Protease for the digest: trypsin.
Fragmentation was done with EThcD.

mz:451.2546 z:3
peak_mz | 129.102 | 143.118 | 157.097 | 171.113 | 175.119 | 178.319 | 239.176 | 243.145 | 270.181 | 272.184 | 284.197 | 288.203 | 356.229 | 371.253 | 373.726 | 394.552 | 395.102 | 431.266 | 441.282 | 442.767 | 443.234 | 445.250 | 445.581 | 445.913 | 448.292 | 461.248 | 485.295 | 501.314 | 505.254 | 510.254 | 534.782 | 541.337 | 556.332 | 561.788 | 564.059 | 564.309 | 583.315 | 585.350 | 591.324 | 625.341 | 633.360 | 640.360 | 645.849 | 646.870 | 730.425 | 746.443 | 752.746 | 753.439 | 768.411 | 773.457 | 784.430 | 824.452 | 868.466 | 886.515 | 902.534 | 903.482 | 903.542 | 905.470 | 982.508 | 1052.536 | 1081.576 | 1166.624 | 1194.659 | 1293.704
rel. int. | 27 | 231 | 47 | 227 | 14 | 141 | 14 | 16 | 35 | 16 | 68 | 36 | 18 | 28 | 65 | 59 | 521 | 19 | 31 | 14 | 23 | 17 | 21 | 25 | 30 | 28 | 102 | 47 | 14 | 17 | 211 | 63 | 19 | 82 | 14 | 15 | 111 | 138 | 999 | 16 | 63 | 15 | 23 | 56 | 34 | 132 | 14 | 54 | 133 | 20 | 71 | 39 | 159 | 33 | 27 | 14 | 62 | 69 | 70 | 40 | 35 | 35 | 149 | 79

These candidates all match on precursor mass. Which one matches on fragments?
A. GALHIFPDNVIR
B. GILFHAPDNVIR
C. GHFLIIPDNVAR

Answer: B
Matched b, y, c and z fragment ions: 11 for A, 24 for B and 5 for C.

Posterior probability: 99%
Annotation:
143.118: a_2
171.113: b_2
175.119: y_1
272.184: z_2
284.197: b_3
288.203: y_2
371.253: z_3
394.552: y_10+++
431.266: b_4
445.250: parent-H2O+++
445.581: parent-NH3+++
445.913: parent-NH3+++ M+1
448.292: c_4
461.248: y_8++
485.295: z_4
501.314: y_4
534.782: y_9++
583.315: z_10++
585.350: c_5
591.324: y_10++
753.439: c_7
768.411: z_7
784.430: y_7
868.466: c_8
903.482: y_8-H2O
905.470: z_8
982.508: c_9
1052.536: z_9
1081.576: c_10
1166.624: z_10+H
1194.659: c_11